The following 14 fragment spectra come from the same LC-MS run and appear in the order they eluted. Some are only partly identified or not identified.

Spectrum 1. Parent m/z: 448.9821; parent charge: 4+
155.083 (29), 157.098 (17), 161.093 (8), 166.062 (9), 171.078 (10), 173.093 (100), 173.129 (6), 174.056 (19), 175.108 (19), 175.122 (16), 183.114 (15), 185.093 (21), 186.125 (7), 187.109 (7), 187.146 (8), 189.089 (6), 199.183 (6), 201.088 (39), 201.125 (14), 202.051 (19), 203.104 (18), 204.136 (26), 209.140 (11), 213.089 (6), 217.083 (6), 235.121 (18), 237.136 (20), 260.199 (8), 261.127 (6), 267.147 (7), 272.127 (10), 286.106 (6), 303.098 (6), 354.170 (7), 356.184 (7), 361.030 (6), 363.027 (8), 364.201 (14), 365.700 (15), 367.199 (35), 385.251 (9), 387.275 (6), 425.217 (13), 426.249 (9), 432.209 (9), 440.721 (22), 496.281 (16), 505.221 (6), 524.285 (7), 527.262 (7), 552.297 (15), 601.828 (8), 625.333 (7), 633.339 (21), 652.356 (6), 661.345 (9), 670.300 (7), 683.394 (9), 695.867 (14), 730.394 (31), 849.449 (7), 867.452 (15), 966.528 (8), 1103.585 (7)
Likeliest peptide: AETTSTVHVHPH(+15.99)LYGK [50%]; alternatively other [50%]
Interpreted peaks:
- y2, 204.136
- y3, 367.199
- y5, 633.339
- y6, 730.394
- y6²⁺, 365.700
- y7, 867.452
- y8, 966.528
- y9, 1103.585
- y9²⁺, 552.297
- y10²⁺, 601.828
- y11²⁺, 652.356
- y12²⁺, 695.867
- b2, 201.088
- y2-H2O, 186.125
- y2-NH3, 187.109
- a2, 173.093
- int(PH(+15.99)L), 364.201
- int(STVH), 425.217
- int(PH(+15.99)LY), 527.262

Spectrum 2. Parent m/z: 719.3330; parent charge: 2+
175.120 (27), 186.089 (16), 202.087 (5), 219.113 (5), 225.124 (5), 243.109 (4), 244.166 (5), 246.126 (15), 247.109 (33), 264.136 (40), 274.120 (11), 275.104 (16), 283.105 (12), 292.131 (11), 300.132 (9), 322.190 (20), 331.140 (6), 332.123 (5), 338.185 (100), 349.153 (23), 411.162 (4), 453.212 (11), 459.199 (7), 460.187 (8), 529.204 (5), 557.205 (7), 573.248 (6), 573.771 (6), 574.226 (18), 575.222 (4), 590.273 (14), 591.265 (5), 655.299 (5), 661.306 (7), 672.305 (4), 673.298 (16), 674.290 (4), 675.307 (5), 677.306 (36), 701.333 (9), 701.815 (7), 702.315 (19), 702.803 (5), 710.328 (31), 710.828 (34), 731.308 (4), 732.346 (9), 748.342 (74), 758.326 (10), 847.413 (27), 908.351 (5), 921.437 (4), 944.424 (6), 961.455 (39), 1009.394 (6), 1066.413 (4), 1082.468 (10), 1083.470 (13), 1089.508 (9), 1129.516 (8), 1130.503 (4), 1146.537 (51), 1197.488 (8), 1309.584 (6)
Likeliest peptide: unidentified

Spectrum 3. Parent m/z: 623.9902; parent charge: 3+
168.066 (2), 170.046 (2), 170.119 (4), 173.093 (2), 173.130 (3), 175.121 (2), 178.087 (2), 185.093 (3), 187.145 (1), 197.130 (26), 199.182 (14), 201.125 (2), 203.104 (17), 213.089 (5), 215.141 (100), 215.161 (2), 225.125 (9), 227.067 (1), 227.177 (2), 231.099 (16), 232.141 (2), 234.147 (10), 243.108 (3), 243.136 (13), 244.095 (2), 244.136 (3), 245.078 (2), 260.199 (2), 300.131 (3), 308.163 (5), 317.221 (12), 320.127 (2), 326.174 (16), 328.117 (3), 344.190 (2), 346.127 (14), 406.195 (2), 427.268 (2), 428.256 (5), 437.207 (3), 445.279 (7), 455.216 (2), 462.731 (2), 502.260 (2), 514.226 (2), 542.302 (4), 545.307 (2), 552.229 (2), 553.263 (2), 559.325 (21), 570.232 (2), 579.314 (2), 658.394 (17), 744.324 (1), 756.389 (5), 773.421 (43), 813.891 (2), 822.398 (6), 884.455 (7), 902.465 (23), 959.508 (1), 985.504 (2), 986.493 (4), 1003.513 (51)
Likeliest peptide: LIDQQNHNK(+42.01)IAFGDSK [30%]; alternatively other [70%]
Interpreted peaks:
- y2, 234.147
- y4, 406.195
- y5, 553.263
- y14²⁺, 822.398
- b2, 227.177
- y14-NH3²⁺, 813.891
- a2, 199.182

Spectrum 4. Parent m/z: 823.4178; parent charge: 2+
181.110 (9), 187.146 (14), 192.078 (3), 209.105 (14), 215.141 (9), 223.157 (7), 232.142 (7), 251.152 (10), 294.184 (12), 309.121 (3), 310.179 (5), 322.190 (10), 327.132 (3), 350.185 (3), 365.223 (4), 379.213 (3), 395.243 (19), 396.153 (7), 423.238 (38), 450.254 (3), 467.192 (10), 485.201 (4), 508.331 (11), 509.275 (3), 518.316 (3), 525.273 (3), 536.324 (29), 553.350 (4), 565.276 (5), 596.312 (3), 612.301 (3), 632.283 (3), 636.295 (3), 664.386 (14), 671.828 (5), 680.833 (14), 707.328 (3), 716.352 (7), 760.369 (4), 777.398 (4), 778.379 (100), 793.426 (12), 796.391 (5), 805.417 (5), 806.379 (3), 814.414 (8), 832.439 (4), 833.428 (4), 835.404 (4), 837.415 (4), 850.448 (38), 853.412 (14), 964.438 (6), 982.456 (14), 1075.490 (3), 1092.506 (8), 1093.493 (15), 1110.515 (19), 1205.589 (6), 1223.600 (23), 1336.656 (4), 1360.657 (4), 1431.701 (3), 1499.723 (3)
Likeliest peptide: TLAHLQEGP(+15.99)SSGSAFK [70%]; alternatively other [30%]
Interpreted peaks:
- y2, 294.184
- y3, 365.223
- y5, 509.275
- y6, 596.312
- y8, 796.391
- y9, 853.412
- y10, 982.456
- y11, 1110.515
- y12, 1223.600
- y12²⁺, 612.301
- y13, 1360.657
- y13²⁺, 680.833
- y14, 1431.701
- y14²⁺, 716.352
- b2, 215.141
- b4, 423.238
- b5, 536.324
- b6, 664.386
- b7, 793.426
- b8, 850.448
- b15, 1499.723
- y8-H2O, 778.379
- y9-H2O, 835.404
- y10-H2O, 964.438
- y11-H2O, 1092.506
- y11-NH3, 1093.493
- y12-H2O, 1205.589
- y13-H2O²⁺, 671.828
- b5-H2O, 518.316
- b8-H2O, 832.439
- b8-NH3, 833.428
- a2, 187.146
- a4, 395.243
- a5, 508.331
- p-H2O²⁺, 814.414
- int(AH-CO), 181.110
- int(AH), 209.105
- int(HL-CO), 223.157
- int(HL), 251.152
- int(LAH), 322.190
- int(HLQ), 379.213

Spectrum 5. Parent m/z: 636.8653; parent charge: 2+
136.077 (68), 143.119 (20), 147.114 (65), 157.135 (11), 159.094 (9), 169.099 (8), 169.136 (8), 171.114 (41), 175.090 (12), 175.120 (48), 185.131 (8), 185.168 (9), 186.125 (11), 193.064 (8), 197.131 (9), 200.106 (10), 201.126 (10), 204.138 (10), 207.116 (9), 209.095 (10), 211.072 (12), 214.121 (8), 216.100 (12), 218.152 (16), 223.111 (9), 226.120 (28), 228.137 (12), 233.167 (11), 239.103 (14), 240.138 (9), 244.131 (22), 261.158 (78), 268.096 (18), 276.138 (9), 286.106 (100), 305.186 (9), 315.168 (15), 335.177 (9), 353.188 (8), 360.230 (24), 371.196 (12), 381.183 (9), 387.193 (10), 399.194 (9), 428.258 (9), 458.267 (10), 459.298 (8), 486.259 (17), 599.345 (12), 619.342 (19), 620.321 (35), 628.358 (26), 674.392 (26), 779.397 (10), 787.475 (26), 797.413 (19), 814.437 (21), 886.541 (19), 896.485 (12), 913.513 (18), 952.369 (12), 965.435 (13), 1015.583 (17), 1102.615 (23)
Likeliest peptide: (+42.01)-KSEVITNVVNK [90%]
Interpreted peaks:
- y1, 147.114
- y2, 261.158
- y3, 360.230
- y4, 459.298
- y6, 674.392
- y7, 787.475
- y8, 886.541
- y9, 1015.583
- y10, 1102.615
- b1, 171.114
- b3, 387.193
- b4, 486.259
- b5, 599.345
- b7, 814.437
- b8, 913.513
- y2-NH3, 244.131
- b2-H2O, 240.138
- b7-NH3, 797.413
- b8-NH3, 896.485
- a1, 143.119
- a4, 458.267
- p-NH3²⁺, 628.358
- int(NV-CO), 186.125
- int(NV), 214.121
- int(TN), 216.100
- int(TNV), 315.168

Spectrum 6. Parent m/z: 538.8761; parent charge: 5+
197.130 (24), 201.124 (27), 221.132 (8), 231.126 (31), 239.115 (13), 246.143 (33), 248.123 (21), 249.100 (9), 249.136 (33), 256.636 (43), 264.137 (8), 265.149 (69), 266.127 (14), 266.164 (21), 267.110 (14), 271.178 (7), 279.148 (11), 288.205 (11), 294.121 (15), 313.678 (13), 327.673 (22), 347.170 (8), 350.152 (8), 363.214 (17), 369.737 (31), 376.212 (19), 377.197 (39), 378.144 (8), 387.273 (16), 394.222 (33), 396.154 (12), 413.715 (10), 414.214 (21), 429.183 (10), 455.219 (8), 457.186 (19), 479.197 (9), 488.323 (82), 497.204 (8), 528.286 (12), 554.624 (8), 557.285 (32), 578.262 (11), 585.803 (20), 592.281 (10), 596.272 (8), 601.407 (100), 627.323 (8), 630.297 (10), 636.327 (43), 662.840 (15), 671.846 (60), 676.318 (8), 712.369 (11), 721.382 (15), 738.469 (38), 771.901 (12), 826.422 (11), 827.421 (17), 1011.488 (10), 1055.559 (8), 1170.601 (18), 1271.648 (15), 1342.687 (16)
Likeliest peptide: KHQYPVEEHTVATDD(-18.01)GYHLTVLR [85%]; alternatively other [15%]
Interpreted peaks:
- y2, 288.205
- y3, 387.273
- y4, 488.323
- y5, 601.407
- y6, 738.469
- y6²⁺, 369.737
- y9, 1055.559
- y9²⁺, 528.286
- y10, 1170.601
- y10²⁺, 585.803
- y11, 1271.648
- y11²⁺, 636.327
- y12, 1342.687
- y12²⁺, 671.846
- y13²⁺, 721.382
- y14²⁺, 771.901
- b2, 266.164
- b3, 394.222
- b4, 557.285
- b4²⁺, 279.148
- b5²⁺, 327.673
- b8, 1011.488
- y2-NH3, 271.178
- y11-H2O²⁺, 627.323
- y12-H2O²⁺, 662.840
- y13-H2O²⁺, 712.369
- b2-NH3, 249.136
- b3-H2O, 376.212
- b3-NH3, 377.197
- int(PV), 197.130
- int(TV), 201.124
- int(HT), 239.115
- int(EH-H2O), 249.100
- int(HQ), 266.127
- int(EH), 267.110
- int(EEH-H2O), 378.144
- int(EEH), 396.154
- int(YHL), 414.214
- int(PVEE), 455.219
- int(EEHT), 497.204

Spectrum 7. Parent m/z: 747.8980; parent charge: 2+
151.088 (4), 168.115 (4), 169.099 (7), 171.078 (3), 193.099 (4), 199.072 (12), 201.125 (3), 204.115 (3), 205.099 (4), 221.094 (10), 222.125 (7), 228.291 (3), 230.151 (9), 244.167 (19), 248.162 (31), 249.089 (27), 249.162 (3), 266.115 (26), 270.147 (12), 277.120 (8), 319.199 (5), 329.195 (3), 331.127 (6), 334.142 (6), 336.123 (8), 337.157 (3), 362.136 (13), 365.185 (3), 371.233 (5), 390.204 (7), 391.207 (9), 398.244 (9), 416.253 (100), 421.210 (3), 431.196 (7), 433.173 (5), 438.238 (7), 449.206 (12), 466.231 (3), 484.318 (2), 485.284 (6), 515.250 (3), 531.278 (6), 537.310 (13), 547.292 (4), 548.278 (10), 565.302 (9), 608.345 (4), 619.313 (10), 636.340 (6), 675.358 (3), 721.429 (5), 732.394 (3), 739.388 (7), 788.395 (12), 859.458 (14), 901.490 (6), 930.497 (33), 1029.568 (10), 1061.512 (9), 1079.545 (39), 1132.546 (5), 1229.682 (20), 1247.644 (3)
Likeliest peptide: KDSLVAISQDPATK with a sodium ion in place of a proton (+21.982 Da) (unlocalised) [90%]
Interpreted peaks:
- y2, 248.162
- y3, 319.199
- y4, 416.253
- y5, 531.278
- y8, 859.458
- y9, 930.497
- y10, 1029.568
- y12, 1229.682
- b2, 266.115
- b4, 466.231
- b5, 565.302
- b6, 636.340
- b10, 1079.545
- b12, 1247.644
- y2-H2O, 230.151
- y4-H2O, 398.244
- b2-NH3, 249.089
- b3-NH3, 336.123
- b4-NH3, 449.206
- b5-H2O, 547.292
- b5-NH3, 548.278
- b6-NH3, 619.313
- b7-NH3, 732.394
- a4, 438.238
- a5, 537.310
- a6, 608.345
- p-NH3²⁺, 739.388
- int(PA), 169.099
- int(SL), 201.125
- int(PAT), 270.147
- int(SQD), 331.127
- int(SLVA), 371.233

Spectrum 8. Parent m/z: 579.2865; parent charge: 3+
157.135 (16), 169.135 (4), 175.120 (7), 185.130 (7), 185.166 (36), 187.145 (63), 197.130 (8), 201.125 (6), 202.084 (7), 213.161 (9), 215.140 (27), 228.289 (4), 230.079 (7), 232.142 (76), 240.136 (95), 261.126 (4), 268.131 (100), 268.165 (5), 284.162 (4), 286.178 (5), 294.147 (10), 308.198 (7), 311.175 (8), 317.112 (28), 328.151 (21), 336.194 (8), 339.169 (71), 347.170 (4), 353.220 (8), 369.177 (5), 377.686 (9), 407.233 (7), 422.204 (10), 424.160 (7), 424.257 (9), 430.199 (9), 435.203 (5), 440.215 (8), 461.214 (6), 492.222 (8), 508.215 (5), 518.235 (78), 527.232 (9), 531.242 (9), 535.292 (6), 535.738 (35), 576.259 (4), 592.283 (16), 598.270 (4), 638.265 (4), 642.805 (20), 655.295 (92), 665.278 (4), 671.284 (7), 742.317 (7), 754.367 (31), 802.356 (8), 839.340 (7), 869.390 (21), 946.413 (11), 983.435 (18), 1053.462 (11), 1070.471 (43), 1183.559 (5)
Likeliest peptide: D(-18.01)GLALTLSNDVHGNDGR [85%]; alternatively other [15%]
Interpreted peaks:
- y1, 175.120
- y2, 232.142
- y3, 347.170
- y4, 461.214
- y5, 518.235
- y6, 655.295
- y6²⁺, 328.151
- y7, 754.367
- y7²⁺, 377.686
- y8, 869.390
- y8²⁺, 435.203
- y9, 983.435
- y9²⁺, 492.222
- y10, 1070.471
- y10²⁺, 535.738
- y11, 1183.559
- y11²⁺, 592.283
- y12²⁺, 642.805
- b3, 268.131
- b4, 339.169
- y6-NH3, 638.265
- y7-NH3²⁺, 369.177
- b6-H2O, 535.292
- a3, 240.136
- a4, 311.175
- int(LA-CO), 157.135
- int(LA), 185.130
- int(LT-CO), 187.145
- int(LT-H2O), 197.130
- int(LS), 201.125
- int(SN), 202.084
- int(LT), 215.140
- int(ND), 230.079
- int(ALT), 286.178
- int(SND), 317.112
- int(HGND), 424.160
- int(LSND), 430.199

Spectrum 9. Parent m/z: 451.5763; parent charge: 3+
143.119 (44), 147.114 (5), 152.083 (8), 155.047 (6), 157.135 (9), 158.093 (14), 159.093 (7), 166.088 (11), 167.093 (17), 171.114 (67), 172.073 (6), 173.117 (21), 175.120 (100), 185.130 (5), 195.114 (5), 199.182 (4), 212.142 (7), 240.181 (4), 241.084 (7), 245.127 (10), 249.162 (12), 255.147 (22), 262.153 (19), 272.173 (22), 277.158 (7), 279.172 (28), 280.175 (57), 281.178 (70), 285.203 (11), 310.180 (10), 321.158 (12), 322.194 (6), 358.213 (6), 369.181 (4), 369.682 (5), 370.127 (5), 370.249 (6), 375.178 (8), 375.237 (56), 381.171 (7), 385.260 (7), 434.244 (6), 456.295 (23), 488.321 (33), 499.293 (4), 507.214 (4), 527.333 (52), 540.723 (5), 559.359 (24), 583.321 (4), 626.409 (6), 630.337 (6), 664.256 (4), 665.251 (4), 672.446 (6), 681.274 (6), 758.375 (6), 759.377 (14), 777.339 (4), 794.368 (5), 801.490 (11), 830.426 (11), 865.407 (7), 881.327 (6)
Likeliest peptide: GNWH(+57.02)ELAILSR [65%]; alternatively other [35%]
Interpreted peaks:
- y1, 175.120
- y2, 262.153
- y3, 375.237
- y4, 488.321
- y5, 559.359
- y6, 672.446
- y7, 801.490
- b2, 172.073
- b5, 681.274
- b6, 794.368
- b7, 865.407
- y1-NH3, 158.093
- y2-NH3, 245.127
- y3-NH3, 358.213
- b2-NH3, 155.047
- b5-NH3, 664.256
- b6-NH3, 777.339
- immonium W, 159.093

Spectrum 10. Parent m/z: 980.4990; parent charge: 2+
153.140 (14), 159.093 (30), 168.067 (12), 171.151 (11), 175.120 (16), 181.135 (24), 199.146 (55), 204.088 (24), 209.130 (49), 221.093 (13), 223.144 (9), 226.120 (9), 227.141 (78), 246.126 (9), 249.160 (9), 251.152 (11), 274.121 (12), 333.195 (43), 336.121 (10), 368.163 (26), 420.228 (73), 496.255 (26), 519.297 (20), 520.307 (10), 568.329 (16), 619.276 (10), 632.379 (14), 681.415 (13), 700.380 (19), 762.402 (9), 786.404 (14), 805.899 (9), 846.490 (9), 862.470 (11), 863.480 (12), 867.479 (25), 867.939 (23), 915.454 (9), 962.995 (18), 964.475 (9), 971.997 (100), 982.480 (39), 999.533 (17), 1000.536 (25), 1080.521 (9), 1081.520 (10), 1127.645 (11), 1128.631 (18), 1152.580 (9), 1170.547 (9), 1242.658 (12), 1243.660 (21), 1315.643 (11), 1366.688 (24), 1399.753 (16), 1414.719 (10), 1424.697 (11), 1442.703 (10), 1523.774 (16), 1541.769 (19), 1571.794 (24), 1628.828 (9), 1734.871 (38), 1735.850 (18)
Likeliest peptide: (+42.01)-IAYGDGVDKHTELVSWK [85%]; alternatively other [15%]
Interpreted peaks:
- y2, 333.195
- y3, 420.228
- y4, 519.297
- y5, 632.379
- y7, 862.470
- y8, 999.533
- y10, 1242.658
- b2, 227.141
- b6, 619.276
- b2-H2O, 209.130
- b10-H2O, 1080.521
- b15-NH3²⁺, 805.899
- a2, 199.146
- p-NH3²⁺, 971.997
- int(YG), 221.093
- int(SW-CO), 246.126
- int(SW), 274.121
- int(YGD), 336.121
- int(KHTE), 496.255
- immonium W, 159.093
- y7 M+1, 863.480
- b10-H2O M+1, 1081.520

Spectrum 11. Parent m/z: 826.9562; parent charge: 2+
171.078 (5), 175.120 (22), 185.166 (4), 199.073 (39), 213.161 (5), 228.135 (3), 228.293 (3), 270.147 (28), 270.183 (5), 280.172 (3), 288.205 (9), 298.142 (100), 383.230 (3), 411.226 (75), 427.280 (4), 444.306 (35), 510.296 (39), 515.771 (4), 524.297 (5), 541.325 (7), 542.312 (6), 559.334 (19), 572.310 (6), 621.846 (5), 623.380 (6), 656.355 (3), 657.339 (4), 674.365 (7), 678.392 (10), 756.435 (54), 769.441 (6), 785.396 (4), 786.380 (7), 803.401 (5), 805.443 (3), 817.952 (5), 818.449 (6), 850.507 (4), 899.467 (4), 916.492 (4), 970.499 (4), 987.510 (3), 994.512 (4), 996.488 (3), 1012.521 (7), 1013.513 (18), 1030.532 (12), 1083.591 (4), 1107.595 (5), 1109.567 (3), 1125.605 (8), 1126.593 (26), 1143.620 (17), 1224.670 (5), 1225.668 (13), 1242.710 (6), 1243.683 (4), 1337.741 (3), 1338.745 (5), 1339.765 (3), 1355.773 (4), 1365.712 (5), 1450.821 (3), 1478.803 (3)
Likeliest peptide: (+26.02)-DGVLVINIEDDRIR [90%]
Interpreted peaks:
- y1, 175.120
- y2, 288.205
- y3, 444.306
- y4, 559.334
- y5, 674.365
- y6, 803.401
- y7, 916.492
- y8, 1030.532
- y8²⁺, 515.771
- y9, 1143.620
- y9²⁺, 572.310
- y10²⁺, 621.846
- y11, 1355.773
- y11²⁺, 678.392
- y13²⁺, 756.435
- b2, 199.073
- b3, 298.142
- b4, 411.226
- b5, 510.296
- b6, 623.380
- b8, 850.507
- b12, 1365.712
- b13, 1478.803
- y3-NH3, 427.280
- y4-H2O, 541.325
- y4-NH3, 542.312
- y5-H2O, 656.355
- y5-NH3, 657.339
- y6-H2O, 785.396
- y6-NH3, 786.380
- y7-NH3, 899.467
- y8-H2O, 1012.521
- y8-NH3, 1013.513
- y9-H2O, 1125.605
- y9-NH3, 1126.593
- y10-H2O, 1224.670
- y10-NH3, 1225.668
- y11-NH3, 1338.745
- a2, 171.078
- a3, 270.147
- a4, 383.230
- p-H2O²⁺, 817.952
- p-NH3²⁺, 818.449
- int(VL-CO), 185.166
- int(VL), 213.161
- int(IN), 228.135
- int(GVL), 270.183

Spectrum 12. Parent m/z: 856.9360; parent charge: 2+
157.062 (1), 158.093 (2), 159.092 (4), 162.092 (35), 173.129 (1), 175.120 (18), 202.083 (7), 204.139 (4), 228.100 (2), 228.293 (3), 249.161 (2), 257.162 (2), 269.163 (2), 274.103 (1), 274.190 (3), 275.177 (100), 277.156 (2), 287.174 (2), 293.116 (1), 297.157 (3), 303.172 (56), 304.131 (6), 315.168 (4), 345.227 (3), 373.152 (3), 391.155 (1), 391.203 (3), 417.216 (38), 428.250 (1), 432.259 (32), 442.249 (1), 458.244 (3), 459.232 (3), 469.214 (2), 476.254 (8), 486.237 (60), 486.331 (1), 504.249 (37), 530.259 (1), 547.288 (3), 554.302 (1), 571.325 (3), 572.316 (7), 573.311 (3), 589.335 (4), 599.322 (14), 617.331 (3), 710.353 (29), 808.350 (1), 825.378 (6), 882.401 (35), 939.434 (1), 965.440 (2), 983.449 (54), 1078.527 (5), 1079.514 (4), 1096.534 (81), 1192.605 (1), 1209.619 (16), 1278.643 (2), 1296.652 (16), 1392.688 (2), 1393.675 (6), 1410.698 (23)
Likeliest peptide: (+26.02)-LYNSILTGDYDSAVR [90%]
Interpreted peaks:
- y1, 175.120
- y2, 274.190
- y3, 345.227
- y4, 432.259
- y5, 547.288
- y6, 710.353
- y7, 825.378
- y8, 882.401
- y9, 983.449
- y10, 1096.534
- y11, 1209.619
- y12, 1296.652
- y13, 1410.698
- b2, 303.172
- b3, 417.216
- b4, 504.249
- b5, 617.331
- y1-NH3, 158.093
- y2-NH3, 257.162
- y5-NH3, 530.259
- y7-NH3, 808.350
- y9-H2O, 965.440
- y10-H2O, 1078.527
- y10-NH3, 1079.514
- y12-H2O, 1278.643
- y13-H2O, 1392.688
- y13-NH3, 1393.675
- b4-H2O, 486.237
- b5-H2O, 599.322
- a2, 275.177
- a4, 476.254
- a5, 589.335
- int(NS), 202.083
- int(TGD), 274.103
- int(NSI-H2O), 297.157
- int(NSI), 315.168
- int(NSIL), 428.250

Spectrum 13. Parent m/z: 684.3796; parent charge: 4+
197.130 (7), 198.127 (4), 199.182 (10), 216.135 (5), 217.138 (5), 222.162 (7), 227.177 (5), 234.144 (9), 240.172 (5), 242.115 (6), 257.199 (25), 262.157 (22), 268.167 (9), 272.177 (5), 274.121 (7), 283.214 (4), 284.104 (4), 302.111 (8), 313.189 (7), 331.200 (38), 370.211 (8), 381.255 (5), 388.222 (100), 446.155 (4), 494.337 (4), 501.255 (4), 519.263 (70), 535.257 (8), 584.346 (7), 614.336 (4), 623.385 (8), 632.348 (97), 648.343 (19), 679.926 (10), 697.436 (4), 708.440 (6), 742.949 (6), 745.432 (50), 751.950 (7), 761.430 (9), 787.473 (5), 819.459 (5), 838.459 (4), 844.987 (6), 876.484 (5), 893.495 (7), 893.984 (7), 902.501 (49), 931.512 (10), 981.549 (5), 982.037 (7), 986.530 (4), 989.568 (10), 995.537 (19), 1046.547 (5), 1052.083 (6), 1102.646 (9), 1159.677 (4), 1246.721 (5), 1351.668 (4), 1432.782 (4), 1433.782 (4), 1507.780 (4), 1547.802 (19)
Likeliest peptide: KKPVALLMH(+57.02)GLLGSADDWLLMGPSK [60%]; alternatively KKPVALLM(+57.02)HGLLGSADDWLLMGPSK [15%]; alternatively other [25%]
Interpreted peaks for the first candidate:
- y2, 234.144
- y3, 331.200
- y4, 388.222
- y5, 519.263
- y6, 632.348
- y7, 745.432
- y8, 931.512
- y9, 1046.547
- b2, 257.199
- b11²⁺, 623.385
- b12²⁺, 679.926
- b13²⁺, 708.440
- b14²⁺, 751.950
- b15²⁺, 787.473
- b16²⁺, 844.987
- b17²⁺, 902.501
- b18²⁺, 995.537
- b19²⁺, 1052.083
- y2-H2O, 216.135
- y3-H2O, 313.189
- y4-H2O, 370.211
- y5-H2O, 501.255
- y6-H2O, 614.336
- b2-NH3, 240.172
- b14-H2O²⁺, 742.949
- b17-H2O²⁺, 893.495
- b17-NH3²⁺, 893.984
- b18-H2O²⁺, 986.530
- int(PV), 197.130
- int(LL-CO), 199.182
- int(LL), 227.177
- int(GPS), 242.115
- int(PVA), 268.167
- int(PVAL), 381.255
- int(PVALL), 494.337

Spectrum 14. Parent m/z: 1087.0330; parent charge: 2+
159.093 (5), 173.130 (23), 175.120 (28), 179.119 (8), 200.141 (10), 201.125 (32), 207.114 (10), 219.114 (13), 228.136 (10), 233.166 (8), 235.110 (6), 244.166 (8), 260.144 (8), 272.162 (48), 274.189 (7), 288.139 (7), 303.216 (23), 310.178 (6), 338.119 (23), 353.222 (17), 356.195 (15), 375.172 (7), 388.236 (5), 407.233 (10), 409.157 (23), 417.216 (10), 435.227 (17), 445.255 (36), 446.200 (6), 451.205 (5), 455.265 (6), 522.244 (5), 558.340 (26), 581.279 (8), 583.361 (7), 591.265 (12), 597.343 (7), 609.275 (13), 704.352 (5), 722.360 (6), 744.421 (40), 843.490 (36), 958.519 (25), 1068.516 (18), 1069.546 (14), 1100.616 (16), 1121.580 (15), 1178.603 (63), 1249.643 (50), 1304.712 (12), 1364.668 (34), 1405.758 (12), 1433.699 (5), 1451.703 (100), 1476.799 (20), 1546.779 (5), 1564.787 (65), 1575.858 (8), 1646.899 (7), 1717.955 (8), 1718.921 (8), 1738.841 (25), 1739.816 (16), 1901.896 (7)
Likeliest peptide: unassigned

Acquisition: Sample from Bombyx mori. Recorded for this sample: material: whole animal; time: egg, freshly laid (white); stage: egg. The proteins had been digested by trypsin. Recorded with HCD fragmentation (instrument: Orbitrap Exploris 480).